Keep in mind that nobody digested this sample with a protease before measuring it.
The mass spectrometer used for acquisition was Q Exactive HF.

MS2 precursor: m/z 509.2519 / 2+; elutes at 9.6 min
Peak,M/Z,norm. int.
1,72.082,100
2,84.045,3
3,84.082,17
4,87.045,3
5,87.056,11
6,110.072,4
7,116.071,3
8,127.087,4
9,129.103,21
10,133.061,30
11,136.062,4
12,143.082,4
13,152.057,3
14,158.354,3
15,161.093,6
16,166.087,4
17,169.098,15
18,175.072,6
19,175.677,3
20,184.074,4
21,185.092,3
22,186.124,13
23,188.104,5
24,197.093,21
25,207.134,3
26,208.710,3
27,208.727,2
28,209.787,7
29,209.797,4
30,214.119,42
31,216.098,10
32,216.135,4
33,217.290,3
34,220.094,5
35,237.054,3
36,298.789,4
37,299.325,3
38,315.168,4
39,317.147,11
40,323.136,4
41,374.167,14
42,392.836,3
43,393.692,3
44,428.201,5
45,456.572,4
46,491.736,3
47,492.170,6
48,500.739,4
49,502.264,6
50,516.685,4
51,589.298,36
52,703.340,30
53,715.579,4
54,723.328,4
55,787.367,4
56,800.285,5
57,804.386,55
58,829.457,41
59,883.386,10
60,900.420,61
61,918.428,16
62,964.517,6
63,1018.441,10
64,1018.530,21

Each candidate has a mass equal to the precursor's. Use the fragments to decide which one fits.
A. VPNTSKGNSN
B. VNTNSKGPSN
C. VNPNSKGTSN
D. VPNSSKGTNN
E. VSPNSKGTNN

The answer is B. For the b and y ions, the match counts are 3 for A, 11 for B, 5 for C, 2 for D and 2 for E.

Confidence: 99%
Assignments:
- y1, 133.061
- y2, 220.094
- y3, 317.147
- y4, 374.167
- y5, 502.264
- y6, 589.298
- y7, 703.340
- y8, 804.386
- y9, 918.428
- b2, 214.119
- b3, 315.168
- y8-NH3, 787.367
- y8-H2O++, 393.692
- y9-H2O, 900.420
- b2-NH3, 197.093
- a2, 186.124
- parent-NH3++, 500.739
- internal PS, 185.092
- internal NT-CO, 188.104
- internal NT, 216.098
- internal SK, 216.135
- imm V, 72.082
- imm K-NH3, 84.082
- imm N, 87.056